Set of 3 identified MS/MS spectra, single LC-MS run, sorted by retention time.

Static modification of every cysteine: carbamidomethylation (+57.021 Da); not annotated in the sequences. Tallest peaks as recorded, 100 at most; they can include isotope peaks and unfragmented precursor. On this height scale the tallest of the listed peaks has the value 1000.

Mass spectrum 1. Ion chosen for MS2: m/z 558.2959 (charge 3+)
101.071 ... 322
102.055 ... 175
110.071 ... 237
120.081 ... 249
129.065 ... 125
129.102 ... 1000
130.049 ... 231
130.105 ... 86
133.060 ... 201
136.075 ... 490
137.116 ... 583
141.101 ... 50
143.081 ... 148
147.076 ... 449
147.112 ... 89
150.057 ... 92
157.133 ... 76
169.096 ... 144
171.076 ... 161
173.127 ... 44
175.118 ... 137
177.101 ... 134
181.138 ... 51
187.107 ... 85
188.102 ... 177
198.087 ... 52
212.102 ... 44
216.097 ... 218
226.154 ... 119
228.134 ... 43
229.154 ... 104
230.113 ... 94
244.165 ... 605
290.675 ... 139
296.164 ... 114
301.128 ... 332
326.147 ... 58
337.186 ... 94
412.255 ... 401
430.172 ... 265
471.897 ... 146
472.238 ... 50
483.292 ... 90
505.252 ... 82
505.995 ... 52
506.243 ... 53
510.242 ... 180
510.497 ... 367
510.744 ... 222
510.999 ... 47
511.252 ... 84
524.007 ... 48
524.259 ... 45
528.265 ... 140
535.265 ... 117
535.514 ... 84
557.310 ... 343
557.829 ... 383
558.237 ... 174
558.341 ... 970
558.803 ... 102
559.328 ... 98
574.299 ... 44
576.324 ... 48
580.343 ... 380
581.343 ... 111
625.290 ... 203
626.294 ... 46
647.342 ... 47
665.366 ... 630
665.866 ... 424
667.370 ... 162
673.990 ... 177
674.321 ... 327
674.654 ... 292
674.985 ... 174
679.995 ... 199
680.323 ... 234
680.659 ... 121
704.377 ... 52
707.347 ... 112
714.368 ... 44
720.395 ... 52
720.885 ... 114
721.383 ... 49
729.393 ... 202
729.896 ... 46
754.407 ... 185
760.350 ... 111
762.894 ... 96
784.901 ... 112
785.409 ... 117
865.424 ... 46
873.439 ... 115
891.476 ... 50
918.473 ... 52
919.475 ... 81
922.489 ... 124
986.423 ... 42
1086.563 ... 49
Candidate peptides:
- NTQPRGPPASSPAPAPK: 99%
Peak identities:
m/z 147.112: y1
m/z 244.165: y2
m/z 412.255: y4
m/z 483.292: y5
m/z 580.343: y6
m/z 290.675: y6²⁺
m/z 667.370: y7
m/z 754.407: y8
m/z 922.489: y10
m/z 665.366: y14²⁺
m/z 729.393: y15²⁺
m/z 216.097: b2
m/z 919.475: b9
m/z 129.102: y1-H2O
m/z 226.154: y2-H2O
m/z 720.395: y15-H2O²⁺
m/z 720.885: y15-NH3²⁺
m/z 198.087: b2-H2O
m/z 326.147: b3-H2O
m/z 188.102: a2
m/z 891.476: a9
m/z 337.186: internal PAPA
m/z 511.252: internal PASSPA
m/z 576.324: internal PRGPPA
m/z 101.071: imm(Q)
m/z 130.105: y1-H2O M+1
m/z 581.343: y6 M+1
m/z 665.866: y14²⁺ M+1
m/z 721.383: y15-NH3²⁺ M+1
m/z 729.896: y15²⁺ M+1

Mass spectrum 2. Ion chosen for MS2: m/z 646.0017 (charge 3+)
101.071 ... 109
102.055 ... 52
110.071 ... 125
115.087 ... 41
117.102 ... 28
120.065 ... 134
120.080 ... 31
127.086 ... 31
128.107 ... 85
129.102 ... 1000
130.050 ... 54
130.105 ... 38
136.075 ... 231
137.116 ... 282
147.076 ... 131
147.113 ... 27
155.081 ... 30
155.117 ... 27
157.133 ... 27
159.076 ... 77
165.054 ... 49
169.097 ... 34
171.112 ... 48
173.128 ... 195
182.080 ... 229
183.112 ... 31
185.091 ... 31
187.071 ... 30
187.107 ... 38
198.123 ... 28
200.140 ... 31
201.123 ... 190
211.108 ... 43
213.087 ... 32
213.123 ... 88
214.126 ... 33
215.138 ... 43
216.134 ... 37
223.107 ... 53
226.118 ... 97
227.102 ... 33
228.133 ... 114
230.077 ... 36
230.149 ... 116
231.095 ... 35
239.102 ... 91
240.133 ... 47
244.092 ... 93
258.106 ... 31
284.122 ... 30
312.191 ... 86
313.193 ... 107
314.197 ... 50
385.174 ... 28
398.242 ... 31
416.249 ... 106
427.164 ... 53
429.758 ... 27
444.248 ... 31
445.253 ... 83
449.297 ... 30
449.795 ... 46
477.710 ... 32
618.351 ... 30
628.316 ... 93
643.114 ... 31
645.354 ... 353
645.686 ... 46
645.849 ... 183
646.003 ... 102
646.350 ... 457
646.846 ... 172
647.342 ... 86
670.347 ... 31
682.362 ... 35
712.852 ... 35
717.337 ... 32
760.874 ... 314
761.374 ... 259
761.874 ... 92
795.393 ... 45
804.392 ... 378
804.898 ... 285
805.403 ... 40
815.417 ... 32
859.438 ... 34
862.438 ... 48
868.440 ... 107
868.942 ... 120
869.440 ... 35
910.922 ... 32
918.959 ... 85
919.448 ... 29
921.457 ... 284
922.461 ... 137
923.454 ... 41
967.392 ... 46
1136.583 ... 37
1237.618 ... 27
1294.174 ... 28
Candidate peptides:
- VTKSPGETSKPRPFAGGGY: 99%
Peak identities:
m/z 182.080: y1
m/z 239.102: y2
m/z 921.457: y9
m/z 1136.583: y11
m/z 1237.618: y12
m/z 760.874: y15²⁺
m/z 804.392: y16²⁺
m/z 868.440: y17²⁺
m/z 918.959: y18²⁺
m/z 201.123: b2
m/z 416.249: b4
m/z 795.393: y16-H2O²⁺
m/z 859.438: y17-H2O²⁺
m/z 183.112: b2-H2O
m/z 312.191: b3-NH3
m/z 398.242: b4-H2O
m/z 173.128: a2
m/z 646.003: parent³⁺
m/z 284.122: internal PGE
m/z 102.055: imm(E)
m/z 120.080: imm(F)
m/z 136.075: imm(Y)
m/z 761.374: y15²⁺ M+1
m/z 761.874: y15²⁺ M+2
m/z 804.898: y16²⁺ M+1
m/z 805.403: y16²⁺ M+2
m/z 868.942: y17²⁺ M+1
m/z 869.440: y17²⁺ M+2
m/z 922.461: y9 M+1

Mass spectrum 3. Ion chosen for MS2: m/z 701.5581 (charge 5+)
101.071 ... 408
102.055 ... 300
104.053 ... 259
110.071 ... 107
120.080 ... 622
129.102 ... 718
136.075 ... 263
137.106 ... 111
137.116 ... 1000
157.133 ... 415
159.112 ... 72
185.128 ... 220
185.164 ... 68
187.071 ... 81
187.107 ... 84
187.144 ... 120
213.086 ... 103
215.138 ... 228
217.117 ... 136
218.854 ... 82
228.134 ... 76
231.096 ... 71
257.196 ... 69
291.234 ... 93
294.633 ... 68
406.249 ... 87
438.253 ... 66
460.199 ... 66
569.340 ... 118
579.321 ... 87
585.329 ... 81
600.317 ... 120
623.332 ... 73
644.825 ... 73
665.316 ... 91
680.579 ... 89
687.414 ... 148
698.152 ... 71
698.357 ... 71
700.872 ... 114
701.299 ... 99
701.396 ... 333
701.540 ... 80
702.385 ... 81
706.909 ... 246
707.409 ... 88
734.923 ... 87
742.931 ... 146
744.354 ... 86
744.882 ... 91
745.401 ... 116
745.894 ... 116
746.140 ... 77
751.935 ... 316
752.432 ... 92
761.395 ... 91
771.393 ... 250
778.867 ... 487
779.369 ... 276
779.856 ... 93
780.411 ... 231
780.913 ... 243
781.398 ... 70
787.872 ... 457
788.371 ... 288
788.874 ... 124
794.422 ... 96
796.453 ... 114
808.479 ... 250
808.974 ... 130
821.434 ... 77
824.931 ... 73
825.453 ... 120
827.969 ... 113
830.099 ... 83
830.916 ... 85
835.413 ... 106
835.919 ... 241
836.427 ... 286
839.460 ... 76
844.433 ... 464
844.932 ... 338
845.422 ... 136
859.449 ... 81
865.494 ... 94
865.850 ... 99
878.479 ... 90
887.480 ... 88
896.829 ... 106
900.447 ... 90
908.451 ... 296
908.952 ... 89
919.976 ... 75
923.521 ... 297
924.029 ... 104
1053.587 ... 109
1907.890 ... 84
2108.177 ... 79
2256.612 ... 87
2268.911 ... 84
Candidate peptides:
- KDSETGENIRQAASSLQQASLKLFEMAYKKM isolated at M+1: 90%
Peak identities:
m/z 406.249: y3
m/z 771.393: y6
m/z 900.447: y7
m/z 780.411: y13²⁺
m/z 844.433: y14²⁺
m/z 460.199: b4
m/z 665.316: b12²⁺
m/z 744.354: b14²⁺
m/z 787.872: b15²⁺
m/z 908.451: b17²⁺
m/z 623.332: y5-NH3
m/z 835.919: y14-NH3²⁺
m/z 778.867: b15-H2O²⁺
m/z 835.413: b16-H2O²⁺
m/z 101.071: imm(Q)
m/z 102.055: imm(E)
m/z 104.053: imm(M)
m/z 120.080: imm(F)
m/z 136.075: imm(Y)
m/z 779.369: b15-H2O²⁺ M+1
m/z 780.913: y13²⁺ M+1
m/z 788.371: b15²⁺ M+1
m/z 788.874: b15²⁺ M+2
m/z 836.427: y14-NH3²⁺ M+1
m/z 844.932: y14²⁺ M+1
m/z 908.952: b17²⁺ M+1

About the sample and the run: Sampled organism(s): Homo sapiens. Sample conditions: material: cell lysate; method: SILAC, Q Exactive; silac pair: MCF-10A vs MCF-7. Fragmentation mode: HCD.